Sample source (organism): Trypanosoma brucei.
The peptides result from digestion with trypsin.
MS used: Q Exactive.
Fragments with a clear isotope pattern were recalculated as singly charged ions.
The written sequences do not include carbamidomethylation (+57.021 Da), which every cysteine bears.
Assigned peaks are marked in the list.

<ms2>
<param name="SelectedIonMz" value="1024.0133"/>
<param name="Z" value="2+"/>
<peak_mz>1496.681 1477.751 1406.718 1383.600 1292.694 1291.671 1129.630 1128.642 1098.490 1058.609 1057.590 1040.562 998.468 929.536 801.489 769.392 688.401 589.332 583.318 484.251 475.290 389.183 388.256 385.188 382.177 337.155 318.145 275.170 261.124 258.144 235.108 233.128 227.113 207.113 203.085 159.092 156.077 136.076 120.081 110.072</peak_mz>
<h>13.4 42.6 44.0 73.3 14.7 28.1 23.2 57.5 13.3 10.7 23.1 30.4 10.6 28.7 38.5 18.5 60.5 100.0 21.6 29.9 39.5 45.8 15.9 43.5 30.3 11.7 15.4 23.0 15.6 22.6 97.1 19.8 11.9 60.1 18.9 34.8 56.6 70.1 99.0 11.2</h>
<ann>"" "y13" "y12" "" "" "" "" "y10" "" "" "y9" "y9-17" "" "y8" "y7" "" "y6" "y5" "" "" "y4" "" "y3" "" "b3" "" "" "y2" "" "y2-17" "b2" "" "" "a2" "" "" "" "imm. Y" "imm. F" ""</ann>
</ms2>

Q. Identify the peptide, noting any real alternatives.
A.
  YAFSTADYAQQLVNSLQK - 99%

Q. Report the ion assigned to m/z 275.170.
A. m/z 275.170 = y2; the last 2 residues (QK), charge 1+.

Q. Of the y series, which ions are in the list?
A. y2, y3, y4, y5, y6, y7, y8, y9, y10, y12 and y13.

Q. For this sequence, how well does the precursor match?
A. Calculated m/z: 1024.0102; error: +3.0 ppm.

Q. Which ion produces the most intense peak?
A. It is y5 at m/z 589.332: the last 5 residues (NSLQK), charge 1+.